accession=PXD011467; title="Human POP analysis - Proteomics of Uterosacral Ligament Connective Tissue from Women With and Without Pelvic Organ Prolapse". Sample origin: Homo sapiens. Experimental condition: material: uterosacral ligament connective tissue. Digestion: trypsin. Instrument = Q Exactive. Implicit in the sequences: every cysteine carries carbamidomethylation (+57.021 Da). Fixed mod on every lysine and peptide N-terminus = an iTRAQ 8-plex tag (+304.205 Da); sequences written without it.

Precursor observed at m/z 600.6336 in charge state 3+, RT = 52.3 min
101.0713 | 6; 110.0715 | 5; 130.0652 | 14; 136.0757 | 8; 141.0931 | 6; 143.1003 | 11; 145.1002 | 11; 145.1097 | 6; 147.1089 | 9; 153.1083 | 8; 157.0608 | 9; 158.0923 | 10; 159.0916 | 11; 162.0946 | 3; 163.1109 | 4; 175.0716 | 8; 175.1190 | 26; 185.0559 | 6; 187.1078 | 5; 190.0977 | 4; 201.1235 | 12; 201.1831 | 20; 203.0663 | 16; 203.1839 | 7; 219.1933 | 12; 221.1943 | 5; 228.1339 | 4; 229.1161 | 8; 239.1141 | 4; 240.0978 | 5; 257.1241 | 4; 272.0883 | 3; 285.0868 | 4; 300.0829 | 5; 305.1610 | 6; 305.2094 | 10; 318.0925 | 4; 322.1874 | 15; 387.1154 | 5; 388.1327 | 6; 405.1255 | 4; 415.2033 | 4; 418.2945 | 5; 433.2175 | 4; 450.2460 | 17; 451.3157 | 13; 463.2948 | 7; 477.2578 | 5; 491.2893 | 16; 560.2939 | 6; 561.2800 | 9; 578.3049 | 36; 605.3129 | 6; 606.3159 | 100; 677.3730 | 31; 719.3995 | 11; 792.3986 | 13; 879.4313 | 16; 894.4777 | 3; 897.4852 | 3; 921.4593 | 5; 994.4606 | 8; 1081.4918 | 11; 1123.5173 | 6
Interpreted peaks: 175.1190 = y1; 322.1874 = y2; 450.2460 = y3; 578.3049 = y4; 677.3730 = y5; 792.3986 = y6; 879.4313 = y7; 994.4606 = y8; 1081.4918 = y9; 491.2893 = b1; 606.3159 = b2; 719.3995 = b3; 921.4593 = b5; 1123.5173 = b7; 158.0923 = y1-NH3; 305.1610 = y2-NH3; 433.2175 = y3-NH3; 560.2939 = y4-H2O; 561.2800 = y4-NH3; 463.2948 = a1; 175.0716 = internal SD-CO; 185.0559 = internal SD-H2O; 201.1235 = internal IS; 203.0663 = internal SD; 228.1339 = internal VQ; 229.1161 = internal DI; 257.1241 = internal QQ; 300.0829 = internal DSD-H2O; 318.0925 = internal DSD; 405.1255 = internal SDSD; 101.0713 = imm(Q); 159.0916 = imm(W)
Suggested sequence: WDISDSDVQQFR
Est. probability: 0.99
Mods: only the fixed ones
Chemical formula: C72[13C]7H118N21[15N]O26
Mass error: -0.2 ppm
Explained intensity: 66%
Protein match: Collagen alpha-1(XIV) chain (COL14A1, Q05707)
Residues: 755-766
Precursor neutral mass: 1798.879 Da
Order not shown by the fragments: none